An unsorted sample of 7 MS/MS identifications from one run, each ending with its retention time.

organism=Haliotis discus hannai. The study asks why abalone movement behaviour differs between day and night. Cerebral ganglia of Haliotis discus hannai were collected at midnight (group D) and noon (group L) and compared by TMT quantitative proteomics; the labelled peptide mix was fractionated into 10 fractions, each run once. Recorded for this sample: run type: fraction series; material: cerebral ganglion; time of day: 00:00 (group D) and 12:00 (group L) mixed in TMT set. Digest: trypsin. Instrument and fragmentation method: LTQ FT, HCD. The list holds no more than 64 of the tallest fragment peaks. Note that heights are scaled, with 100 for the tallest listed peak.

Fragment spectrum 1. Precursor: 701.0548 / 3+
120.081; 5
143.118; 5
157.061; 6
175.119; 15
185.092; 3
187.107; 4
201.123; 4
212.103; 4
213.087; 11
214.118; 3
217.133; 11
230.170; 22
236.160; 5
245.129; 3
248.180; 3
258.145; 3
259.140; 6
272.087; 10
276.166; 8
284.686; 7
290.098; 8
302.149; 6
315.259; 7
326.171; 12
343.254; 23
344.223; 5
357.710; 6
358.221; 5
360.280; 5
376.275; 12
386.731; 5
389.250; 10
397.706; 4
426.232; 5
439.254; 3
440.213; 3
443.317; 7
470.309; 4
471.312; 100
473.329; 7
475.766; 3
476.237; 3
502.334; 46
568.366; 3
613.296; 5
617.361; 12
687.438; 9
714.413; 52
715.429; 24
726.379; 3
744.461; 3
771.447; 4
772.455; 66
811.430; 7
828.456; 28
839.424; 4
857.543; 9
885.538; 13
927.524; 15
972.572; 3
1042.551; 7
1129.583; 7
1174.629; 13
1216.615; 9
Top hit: [+229.1629]-LQPFGLSSDVNPDIITR (99%)
Annotated peaks: [(471.312, "b2"), (772.455, "b5"), (714.413, "y6"), (502.334, "y4"), (828.456, "y7"), (715.429, "b4"), (343.254, "b1"), (230.170, "cleaved tag"), (927.524, "y8"), (175.119, "y1"), (885.538, "b6"), (1174.629, "b9"), (326.171, "PDI internal"), (617.361, "y5"), (217.133, "PF-CO internal"), (213.087, "PD internal"), (389.250, "y3"), (272.087, "SSD-H2O internal"), (857.543, "a6"), (1216.615, "y11"), (687.438, "a4"), (290.098, "SSD internal"), (276.166, "y2"), (1129.583, "y10"), (315.259, "a1"), (1042.551, "y9"), (811.430, "y7-NH3"), (443.317, "a2"), (259.140, "y2-NH3"), (302.149, "PFG internal"), (357.710, "y6 2+"), (120.081, "Imm-F"), (212.103, "NP internal"), (201.123, "LS internal"), (439.254, "PDII internal"), (744.461, "a5"), (568.366, "b3"), (245.129, "PF internal"), (214.118, "VN internal"), (972.572, "b7"), (440.213, "NPDI internal"), (185.092, "PD-CO internal"), (258.145, "GLS internal")]
RT: 79.3 min

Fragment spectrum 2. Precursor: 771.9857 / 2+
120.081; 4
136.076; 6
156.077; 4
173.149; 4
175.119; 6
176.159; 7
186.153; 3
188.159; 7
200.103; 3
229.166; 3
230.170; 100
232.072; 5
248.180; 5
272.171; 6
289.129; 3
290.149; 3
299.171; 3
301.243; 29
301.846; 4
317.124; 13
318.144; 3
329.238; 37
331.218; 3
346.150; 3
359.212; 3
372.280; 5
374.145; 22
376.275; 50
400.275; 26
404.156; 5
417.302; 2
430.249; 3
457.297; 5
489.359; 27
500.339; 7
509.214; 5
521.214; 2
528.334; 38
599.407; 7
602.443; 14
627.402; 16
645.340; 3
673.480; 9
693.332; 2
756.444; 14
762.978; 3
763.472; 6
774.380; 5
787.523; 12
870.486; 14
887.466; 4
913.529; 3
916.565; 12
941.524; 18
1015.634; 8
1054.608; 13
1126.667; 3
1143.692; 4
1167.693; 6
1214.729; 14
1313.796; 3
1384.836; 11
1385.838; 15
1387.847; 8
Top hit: [+229.1629]-VAQVENALLK[+229.1629] (99%)
Annotated peaks: [(230.170, "cleaved tag"), (376.275, "y1"), (528.334, "b3"), (329.238, "b1"), (301.243, "a1"), (489.359, "y2"), (400.275, "b2"), (941.524, "b7"), (627.402, "b4"), (756.444, "b5"), (1214.729, "y9"), (870.486, "b6"), (602.443, "y3"), (1054.608, "b8"), (916.565, "y6"), (787.523, "y5"), (673.480, "y4"), (1015.634, "y7"), (500.339, "a3"), (599.407, "a4"), (763.472, "precursor-NH3 2+"), (1167.693, "b9"), (372.280, "a2"), (1143.692, "y8"), (200.103, "AQ internal"), (299.171, "AQV internal"), (913.529, "a7"), (762.978, "precursor-H2O 2+"), (1126.667, "y8-NH3")]
RT: 67.1 min

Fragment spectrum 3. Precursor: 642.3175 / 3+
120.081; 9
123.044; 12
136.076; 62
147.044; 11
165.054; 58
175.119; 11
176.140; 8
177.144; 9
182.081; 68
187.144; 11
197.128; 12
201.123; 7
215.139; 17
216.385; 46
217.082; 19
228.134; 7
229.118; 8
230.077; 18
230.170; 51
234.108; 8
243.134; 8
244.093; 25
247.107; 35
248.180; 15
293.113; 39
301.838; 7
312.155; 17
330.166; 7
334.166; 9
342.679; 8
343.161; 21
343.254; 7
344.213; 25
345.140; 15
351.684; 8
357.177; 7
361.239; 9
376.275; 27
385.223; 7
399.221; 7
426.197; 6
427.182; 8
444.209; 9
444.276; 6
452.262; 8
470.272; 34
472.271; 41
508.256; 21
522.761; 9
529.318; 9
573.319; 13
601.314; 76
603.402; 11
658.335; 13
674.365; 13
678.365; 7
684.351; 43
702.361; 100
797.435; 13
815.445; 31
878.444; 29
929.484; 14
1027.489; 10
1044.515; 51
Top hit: [+229.1629]-NQETINDLTDQLEY (99%)
Annotated peaks: [(702.361, "b4"), (601.314, "b3"), (182.081, "y1"), (136.076, "Imm-Y"), (230.170, "cleaved tag"), (1044.515, "b7"), (684.351, "b4-H2O"), (472.271, "b2"), (293.113, "y2-H2O"), (815.445, "b5"), (344.213, "b1"), (244.093, "DQ internal"), (343.161, "IND internal"), (217.082, "TD internal"), (230.077, "ND internal"), (312.155, "DLT-H2O internal"), (215.139, "TI internal"), (345.140, "TDQ internal"), (929.484, "b6"), (674.365, "a4"), (797.435, "b5-H2O"), (573.319, "a3"), (197.128, "TI-H2O internal"), (187.144, "TI-CO internal"), (1027.489, "b7-NH3"), (444.209, "TIND internal"), (243.134, "LE internal"), (229.118, "DL internal"), (357.177, "DQL internal"), (330.166, "DLT internal"), (228.134, "IN internal"), (201.123, "DL-CO internal"), (444.276, "a2")]
RT: 72.5 min

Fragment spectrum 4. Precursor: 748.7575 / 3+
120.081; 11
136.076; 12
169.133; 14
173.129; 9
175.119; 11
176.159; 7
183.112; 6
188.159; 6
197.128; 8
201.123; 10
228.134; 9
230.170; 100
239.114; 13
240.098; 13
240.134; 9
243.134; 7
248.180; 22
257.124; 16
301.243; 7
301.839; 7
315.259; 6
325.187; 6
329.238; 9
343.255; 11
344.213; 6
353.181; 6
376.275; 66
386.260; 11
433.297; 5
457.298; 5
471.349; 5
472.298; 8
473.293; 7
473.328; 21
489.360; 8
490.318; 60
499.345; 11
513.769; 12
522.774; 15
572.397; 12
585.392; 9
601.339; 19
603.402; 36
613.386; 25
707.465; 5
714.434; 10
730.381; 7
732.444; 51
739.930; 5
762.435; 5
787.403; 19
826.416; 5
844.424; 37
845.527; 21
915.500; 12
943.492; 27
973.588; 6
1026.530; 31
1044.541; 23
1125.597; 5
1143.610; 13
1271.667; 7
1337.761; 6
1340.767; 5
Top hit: [+229.1629]-LEEQ[+0.9840]GGVTVQQIEINK[+229.1629] (99%)
Annotated peaks: [(230.170, "cleaved tag"), (376.275, "y1"), (490.318, "y2"), (732.444, "y4"), (844.424, "b6"), (603.402, "y3"), (1026.530, "b8-H2O"), (943.492, "b7"), (1044.541, "b8"), (845.527, "y5"), (787.403, "b5"), (601.339, "b3"), (257.124, "QQ internal"), (1143.610, "b9"), (915.500, "a7"), (343.255, "b1"), (201.123, "VT internal"), (714.434, "y4-H2O"), (173.129, "VT-CO internal"), (585.392, "y3-H2O"), (228.134, "VQ internal"), (472.298, "b2"), (473.293, "y2-NH3"), (730.381, "b4"), (1271.667, "b10"), (243.134, "IE internal"), (315.259, "a1"), (183.112, "VT-H2O internal"), (973.588, "y6"), (826.416, "b6-H2O"), (1125.597, "b9-H2O")]
RT: 60.8 min

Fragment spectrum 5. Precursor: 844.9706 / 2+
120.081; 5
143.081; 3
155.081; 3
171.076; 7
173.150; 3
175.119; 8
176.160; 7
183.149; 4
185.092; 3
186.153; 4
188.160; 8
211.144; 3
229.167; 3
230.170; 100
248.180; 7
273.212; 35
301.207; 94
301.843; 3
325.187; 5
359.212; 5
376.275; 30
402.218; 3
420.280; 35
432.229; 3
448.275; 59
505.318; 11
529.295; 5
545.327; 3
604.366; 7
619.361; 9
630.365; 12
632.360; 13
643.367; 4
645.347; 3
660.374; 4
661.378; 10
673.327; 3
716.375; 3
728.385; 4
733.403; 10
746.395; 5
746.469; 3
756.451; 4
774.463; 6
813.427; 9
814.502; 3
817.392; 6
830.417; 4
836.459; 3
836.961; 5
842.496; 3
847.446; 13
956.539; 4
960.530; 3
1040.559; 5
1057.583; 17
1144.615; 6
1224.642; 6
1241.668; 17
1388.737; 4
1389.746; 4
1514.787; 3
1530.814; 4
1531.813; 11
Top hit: [+229.1629]-AFPSPLNNNEK[+229.1629] (99%)
Annotated peaks: [(230.170, "cleaved tag"), (301.207, "b1"), (448.275, "b2"), (273.212, "a1"), (420.280, "a2"), (376.275, "y1"), (1241.668, "y9"), (1057.583, "y7"), (632.360, "b4"), (847.446, "y5"), (505.318, "y2"), (733.403, "y4"), (619.361, "y3"), (604.366, "a4"), (1224.642, "y9-NH3"), (1144.615, "y8"), (836.961, "precursor-NH3 2+ iso1"), (325.187, "PLN internal"), (120.081, "Imm-F"), (1040.559, "y7-NH3"), (529.295, "y7 2+"), (830.417, "y5-NH3"), (1389.746, "y10 iso1"), (183.149, "PL-CO internal"), (1388.737, "y10"), (956.539, "b7"), (211.144, "PL internal"), (842.496, "b6"), (545.327, "b3"), (185.092, "PS internal"), (814.502, "a6"), (836.459, "precursor-NH3 2+"), (716.375, "y4-NH3"), (960.530, "y6")]
RT: 48.3 min

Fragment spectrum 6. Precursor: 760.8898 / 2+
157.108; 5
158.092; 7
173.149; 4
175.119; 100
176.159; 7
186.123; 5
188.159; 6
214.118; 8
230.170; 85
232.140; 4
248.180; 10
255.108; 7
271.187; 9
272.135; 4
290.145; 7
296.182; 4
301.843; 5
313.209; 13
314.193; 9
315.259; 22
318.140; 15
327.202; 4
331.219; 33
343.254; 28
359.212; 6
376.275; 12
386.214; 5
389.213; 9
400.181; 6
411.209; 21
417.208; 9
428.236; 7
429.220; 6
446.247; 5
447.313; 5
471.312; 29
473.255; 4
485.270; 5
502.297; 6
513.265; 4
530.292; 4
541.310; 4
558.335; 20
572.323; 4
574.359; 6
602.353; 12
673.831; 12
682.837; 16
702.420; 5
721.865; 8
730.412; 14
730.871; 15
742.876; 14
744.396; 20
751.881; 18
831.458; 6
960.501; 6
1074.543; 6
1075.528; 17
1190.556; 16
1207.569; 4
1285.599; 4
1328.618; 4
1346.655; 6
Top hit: [+229.1629]-IQMQTEDDRR (99%)
Annotated peaks: [(175.119, "y1"), (230.170, "cleaved tag"), (331.219, "y2"), (471.312, "b2"), (343.254, "b1"), (315.259, "a1"), (751.881, "precursor-H2O 2+"), (1075.528, "b7"), (1190.556, "b8"), (730.412, "b4"), (313.209, "y2-H2O"), (602.353, "b3"), (673.831, "b9 2+"), (314.193, "y2-NH3"), (158.092, "y1-NH3"), (428.236, "y3-H2O"), (429.220, "y3-NH3"), (831.458, "b5"), (960.501, "b6"), (574.359, "a3"), (1346.655, "b9"), (702.420, "a4"), (157.108, "y1-H2O"), (446.247, "y3"), (272.135, "DR internal")]
RT: 14.9 min

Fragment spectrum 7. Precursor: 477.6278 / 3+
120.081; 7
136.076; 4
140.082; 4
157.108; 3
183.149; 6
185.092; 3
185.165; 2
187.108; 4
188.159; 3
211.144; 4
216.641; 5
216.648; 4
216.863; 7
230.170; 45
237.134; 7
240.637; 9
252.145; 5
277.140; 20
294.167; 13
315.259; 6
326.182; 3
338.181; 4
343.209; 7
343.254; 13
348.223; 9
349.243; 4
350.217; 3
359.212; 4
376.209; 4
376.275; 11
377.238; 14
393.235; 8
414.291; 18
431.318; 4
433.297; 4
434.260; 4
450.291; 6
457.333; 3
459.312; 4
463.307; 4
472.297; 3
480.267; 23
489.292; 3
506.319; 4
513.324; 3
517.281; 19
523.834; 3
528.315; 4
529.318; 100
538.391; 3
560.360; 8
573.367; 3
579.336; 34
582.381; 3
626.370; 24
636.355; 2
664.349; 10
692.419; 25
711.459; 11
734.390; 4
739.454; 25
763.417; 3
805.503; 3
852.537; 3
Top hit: [+229.1629]-LADPLIVHRPA (99%)
Annotated peaks: [(529.318, "b3"), (230.170, "cleaved tag"), (579.336, "y5"), (692.419, "y6"), (739.454, "b5"), (626.370, "b4"), (480.267, "y4"), (414.291, "b2"), (294.167, "HR internal"), (343.254, "b1"), (711.459, "a5"), (240.637, "y4 2+"), (393.235, "VHR internal"), (343.209, "y3"), (237.134, "VH internal"), (315.259, "a1"), (183.149, "PL-CO internal"), (187.108, "y2"), (211.144, "PL internal"), (506.319, "IVHR internal"), (326.182, "y3-NH3"), (805.503, "y7"), (350.217, "IVH internal"), (852.537, "b6")]
RT: 43.5 min